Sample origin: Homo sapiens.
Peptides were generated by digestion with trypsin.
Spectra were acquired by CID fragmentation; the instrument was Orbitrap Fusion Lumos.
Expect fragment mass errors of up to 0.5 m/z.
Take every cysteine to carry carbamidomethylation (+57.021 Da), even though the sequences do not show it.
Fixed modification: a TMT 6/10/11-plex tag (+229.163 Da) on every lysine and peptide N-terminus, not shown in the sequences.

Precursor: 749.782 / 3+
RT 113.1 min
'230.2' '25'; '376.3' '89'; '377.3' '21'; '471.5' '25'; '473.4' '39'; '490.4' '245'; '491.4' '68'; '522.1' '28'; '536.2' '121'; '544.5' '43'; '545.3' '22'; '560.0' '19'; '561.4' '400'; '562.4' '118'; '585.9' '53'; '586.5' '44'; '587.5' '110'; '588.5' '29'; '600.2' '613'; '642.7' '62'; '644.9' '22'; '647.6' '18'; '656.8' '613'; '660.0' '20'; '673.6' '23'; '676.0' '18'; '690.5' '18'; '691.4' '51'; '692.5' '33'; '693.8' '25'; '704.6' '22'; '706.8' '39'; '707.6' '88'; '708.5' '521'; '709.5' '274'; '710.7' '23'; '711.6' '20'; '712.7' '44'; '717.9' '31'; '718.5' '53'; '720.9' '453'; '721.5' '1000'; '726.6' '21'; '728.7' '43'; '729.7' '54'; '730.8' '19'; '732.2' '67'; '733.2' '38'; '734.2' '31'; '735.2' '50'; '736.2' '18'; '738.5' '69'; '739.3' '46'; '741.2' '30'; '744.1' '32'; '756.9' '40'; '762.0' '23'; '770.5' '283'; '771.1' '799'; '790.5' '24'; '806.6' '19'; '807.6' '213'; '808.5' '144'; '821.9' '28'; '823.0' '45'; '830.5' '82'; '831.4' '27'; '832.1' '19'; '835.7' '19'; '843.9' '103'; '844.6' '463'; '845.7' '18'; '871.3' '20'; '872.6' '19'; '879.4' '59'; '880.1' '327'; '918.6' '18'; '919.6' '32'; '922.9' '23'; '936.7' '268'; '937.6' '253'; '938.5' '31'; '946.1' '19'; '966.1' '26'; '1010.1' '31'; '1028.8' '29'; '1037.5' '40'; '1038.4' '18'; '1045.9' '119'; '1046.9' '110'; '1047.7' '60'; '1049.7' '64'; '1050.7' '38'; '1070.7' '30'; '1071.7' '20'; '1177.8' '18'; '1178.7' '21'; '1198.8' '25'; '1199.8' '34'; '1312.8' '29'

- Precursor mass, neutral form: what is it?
  In daltons, 2246.324, from (m/z − 1.00728) × 3.

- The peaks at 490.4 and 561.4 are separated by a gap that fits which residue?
  Subtraction gives 71.0, which matches the residue mass of alanine (A) (71.0).

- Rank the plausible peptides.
  KPVTGEQIEVFANK (99%)

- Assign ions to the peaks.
    376.3 y1 +K
  490.4 y2 +N
  561.4 y3 +A
  708.5 y4 +F
  807.6 y5 +V
  1049.7 y7 +IE
  1177.8 y8 +Q
  587.5 b1 +K
  1070.7 b6
  536.2 b6++
  1198.8 b7 +Q
  600.2 b7++
  656.8 b8++ +I
  720.9 b9++ +E
  770.5 b10++ +V
  843.9 b11++ +F
  473.4 y2-NH3
  691.4 y4-NH3
  790.5 y5-NH3
  919.6 y6-NH3
  936.7 y6 or b13++
  377.3 y1 isotope
  491.4 y2 isotope
  562.4 y3 isotope
  588.5 b1 isotope
  709.5 y4 isotope
  1050.7 y7 isotope
  1071.7 b6 isotope

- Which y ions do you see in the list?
  y1, y2, y3, y4, y5, y7 and y8.

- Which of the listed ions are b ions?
  b1, b6, b7, b8, b9, b10 and b11.

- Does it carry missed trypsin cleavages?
  None.

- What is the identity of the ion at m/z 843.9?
  It is b11++ at m/z 843.9: the first 11 residues (KPVTGEQIEVF), charge 2+.